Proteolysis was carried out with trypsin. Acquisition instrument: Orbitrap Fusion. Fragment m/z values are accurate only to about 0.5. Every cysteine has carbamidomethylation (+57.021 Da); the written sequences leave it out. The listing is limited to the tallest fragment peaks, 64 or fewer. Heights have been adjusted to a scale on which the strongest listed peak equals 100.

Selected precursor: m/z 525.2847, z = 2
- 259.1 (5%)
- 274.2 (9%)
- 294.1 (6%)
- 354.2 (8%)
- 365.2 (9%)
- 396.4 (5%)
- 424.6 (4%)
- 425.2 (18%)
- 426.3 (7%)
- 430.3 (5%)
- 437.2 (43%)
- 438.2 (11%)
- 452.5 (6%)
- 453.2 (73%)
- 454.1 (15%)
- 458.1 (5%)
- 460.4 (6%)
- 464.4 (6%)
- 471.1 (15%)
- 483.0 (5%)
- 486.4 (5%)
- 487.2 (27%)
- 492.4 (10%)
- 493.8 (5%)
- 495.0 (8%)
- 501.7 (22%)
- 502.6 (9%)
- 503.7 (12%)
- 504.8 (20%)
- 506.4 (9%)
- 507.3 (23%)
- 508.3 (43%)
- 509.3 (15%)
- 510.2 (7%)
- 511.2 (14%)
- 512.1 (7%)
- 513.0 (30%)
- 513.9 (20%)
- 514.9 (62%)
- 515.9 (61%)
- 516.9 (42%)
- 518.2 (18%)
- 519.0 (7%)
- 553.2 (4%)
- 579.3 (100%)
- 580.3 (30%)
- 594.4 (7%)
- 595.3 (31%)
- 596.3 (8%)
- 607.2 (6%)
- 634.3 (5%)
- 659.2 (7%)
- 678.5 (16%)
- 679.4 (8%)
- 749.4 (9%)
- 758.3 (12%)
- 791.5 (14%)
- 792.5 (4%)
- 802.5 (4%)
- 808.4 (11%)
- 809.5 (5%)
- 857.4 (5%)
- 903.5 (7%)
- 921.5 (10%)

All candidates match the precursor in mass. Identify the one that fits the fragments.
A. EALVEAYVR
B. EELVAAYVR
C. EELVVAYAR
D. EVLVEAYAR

Candidate B, EELVAAYVR. Matched fragment ions of the b and y series: 5 for A, 10 for B, 7 for C and 1 for D.

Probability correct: 0.99
Peak labels: [(259.1, "b2"), (274.2, "y2"), (354.2, "b3-H2O"), (396.4, "y7^2"), (437.2, "y3"), (438.2, "y3 isotope"), (453.2, "b4-H2O"), (454.1, "b4-H2O isotope"), (471.1, "b4"), (508.3, "y4"), (509.3, "y4 isotope"), (579.3, "y5"), (580.3, "y5 isotope"), (595.3, "b6-H2O"), (596.3, "b6-H2O isotope"), (678.5, "y6"), (679.4, "y6 isotope"), (758.3, "b7-H2O"), (791.5, "y7"), (792.5, "y7 isotope"), (857.4, "b8-H2O"), (903.5, "y8-NH3")]